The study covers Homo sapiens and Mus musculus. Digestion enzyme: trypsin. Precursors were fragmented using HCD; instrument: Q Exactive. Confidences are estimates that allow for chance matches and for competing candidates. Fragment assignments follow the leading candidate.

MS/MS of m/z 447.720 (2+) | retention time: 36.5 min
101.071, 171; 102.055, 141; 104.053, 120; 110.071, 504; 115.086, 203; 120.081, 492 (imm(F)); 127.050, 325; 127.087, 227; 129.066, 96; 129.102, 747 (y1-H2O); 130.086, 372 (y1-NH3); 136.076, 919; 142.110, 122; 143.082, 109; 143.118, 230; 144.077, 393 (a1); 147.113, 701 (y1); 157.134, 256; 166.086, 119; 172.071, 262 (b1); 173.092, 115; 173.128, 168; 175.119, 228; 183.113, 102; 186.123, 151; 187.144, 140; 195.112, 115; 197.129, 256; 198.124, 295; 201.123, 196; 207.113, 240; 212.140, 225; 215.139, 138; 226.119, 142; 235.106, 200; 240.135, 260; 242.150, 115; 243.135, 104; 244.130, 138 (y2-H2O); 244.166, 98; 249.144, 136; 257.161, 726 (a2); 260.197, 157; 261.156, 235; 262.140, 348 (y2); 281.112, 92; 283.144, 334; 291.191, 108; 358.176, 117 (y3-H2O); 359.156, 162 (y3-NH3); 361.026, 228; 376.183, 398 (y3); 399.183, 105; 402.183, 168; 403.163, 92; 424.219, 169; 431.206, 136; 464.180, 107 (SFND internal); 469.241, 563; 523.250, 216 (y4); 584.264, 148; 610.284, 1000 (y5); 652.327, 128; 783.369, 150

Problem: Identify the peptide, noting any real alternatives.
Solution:
* [Carbamidomethyl]-NISFNDK, good, 90%

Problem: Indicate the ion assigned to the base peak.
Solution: The ion at m/z 610.284 is y5, corresponding to the last 5 residues (SFNDK), charge 1+.